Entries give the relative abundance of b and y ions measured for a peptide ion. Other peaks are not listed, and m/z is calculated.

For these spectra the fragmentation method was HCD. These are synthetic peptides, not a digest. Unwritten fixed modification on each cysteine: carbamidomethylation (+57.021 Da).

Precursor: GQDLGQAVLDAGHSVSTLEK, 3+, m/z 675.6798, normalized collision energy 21
• [1028.537] 18 = y10
• [984.505] 52 = y19++
• [957.500] 23 = y9
• [920.476] 1000 = y18++
• [900.479] 13 = y8
• [875.442] 22 = b18++
• [862.963] 335 = y17++
• [806.420] 976 = y16++
• [777.910] 148 = y15++
• [769.384] 42 = b8
• [763.420] 23 = y7
• [724.860] 13 = b15++
• [713.880] 252 = y14++
• [678.362] 130 = y13++
• [628.828] 90 = y12++
• [599.278] 42 = b6
• [577.319] 18 = y5
• [572.286] 39 = y11++
• [514.772] 56 = y10++
• [479.254] 17 = y9++
• [414.198] 164 = b4
• [301.114] 347 = b3
• [186.087] 412 = b2
• [147.113] 32 = y1

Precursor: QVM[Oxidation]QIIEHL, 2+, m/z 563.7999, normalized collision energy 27
• [998.534] 88 = y8
• [899.466] 717 = y7
• [752.430] 485 = y6
• [624.372] 551 = y5
• [616.312] 58 = b5
• [511.287] 1000 = y4
• [503.228] 39 = b4
• [499.771] 81 = y8++
• [498.253] 189 = b8++
• [450.236] 312 = y7++
• [398.203] 464 = y3
• [375.170] 302 = b3
• [269.161] 688 = y2
• [228.134] 291 = b2
• [132.102] 90 = y1

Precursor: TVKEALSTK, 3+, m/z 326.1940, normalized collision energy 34
• [776.451] 90 = y7
• [648.356] 276 = y6
• [529.298] 211 = b5
• [519.314] 145 = y5
• [458.261] 179 = b4
• [448.277] 174 = y4
• [388.729] 94 = y7++
• [335.193] 961 = y3
• [329.218] 73 = b3
• [248.160] 466 = y2
• [201.123] 139 = b2
• [147.113] 1000 = y1

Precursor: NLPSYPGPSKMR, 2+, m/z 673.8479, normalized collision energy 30
• [1119.562] 666 = y10
• [1022.509] 108 = y9
• [935.477] 92 = y8
• [772.413] 771 = y7
• [675.361] 68 = y6
• [618.339] 34 = y5
• [616.826] 44 = y11++
• [560.284] 1000 = y10++
• [511.758] 39 = y9++
• [468.242] 143 = y8++
• [386.710] 89 = y7++
• [325.187] 34 = b3
• [306.159] 12 = y2
• [228.134] 139 = b2
• [175.119] 105 = y1

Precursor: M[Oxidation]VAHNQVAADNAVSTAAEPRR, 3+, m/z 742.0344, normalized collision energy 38
• [1238.558] 116 = b12
• [1171.618] 101 = y11
• [989.496] 307 = y19++
• [986.538] 107 = y9
• [953.978] 239 = y18++
• [887.469] 444 = y8
• [885.448] 1000 = y17++
• [867.414] 94 = b8
• [828.427] 406 = y16++
• [796.377] 164 = b7
• [764.397] 514 = y15++
• [714.863] 549 = y14++
• [699.390] 119 = y6
• [697.309] 159 = b6
• [679.345] 128 = y13++
• [643.826] 121 = y12++
• [628.353] 130 = y5
• [619.783] 214 = b12++
• [586.313] 982 = y11++
• [569.250] 102 = b5
• [557.315] 104 = y4
• [493.773] 139 = y9++
• [455.207] 117 = b4
• [444.238] 91 = y8++
• [434.211] 125 = b8++
• [428.273] 603 = y3
• [318.148] 240 = b3
• [247.111] 347 = b2
• [214.640] 377 = y3++
• [175.119] 812 = y1

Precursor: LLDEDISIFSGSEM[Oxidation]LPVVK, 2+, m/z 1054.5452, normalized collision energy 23
• [1961.978] 28 = b18
• [1881.915] 10 = y17
• [1862.909] 20 = b17
• [1766.888] 12 = y16
• [1666.788] 96 = b15
• [1637.845] 45 = y15
• [1553.704] 24 = b14
• [1522.819] 82 = y14
• [1409.734] 560 = y13
• [1406.669] 20 = b13
• [1322.702] 228 = y12
• [1277.626] 20 = b12
• [1209.618] 1000 = y11
• [1190.594] 15 = b11
• [1133.573] 66 = b10
• [1062.550] 584 = y10
• [1046.540] 157 = b9
• [998.003] 6 = y18++
• [975.518] 404 = y9
• [941.461] 31 = y17++
• [918.496] 94 = y8
• [899.472] 186 = b8
• [883.948] 11 = y16++
• [831.464] 60 = y7
• [786.388] 213 = b7
• [761.913] 7 = y14++
• [702.422] 56 = y6
• [699.356] 321 = b6
• [586.272] 325 = b5
• [555.386] 74 = y5
• [471.245] 74 = b4
• [442.302] 608 = y4
• [345.250] 22 = y3
• [342.202] 61 = b3
• [246.181] 103 = y2
• [227.175] 41 = b2
• [147.113] 103 = y1

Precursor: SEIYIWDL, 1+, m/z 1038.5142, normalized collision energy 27
• [907.420] 46 = b7
• [792.393] 149 = b6
• [709.356] 23 = y5
• [606.313] 286 = b5
• [546.292] 55 = y4
• [493.229] 989 = b4
• [433.208] 164 = y3
• [330.166] 1000 = b3
• [247.129] 11 = y2
• [217.082] 210 = b2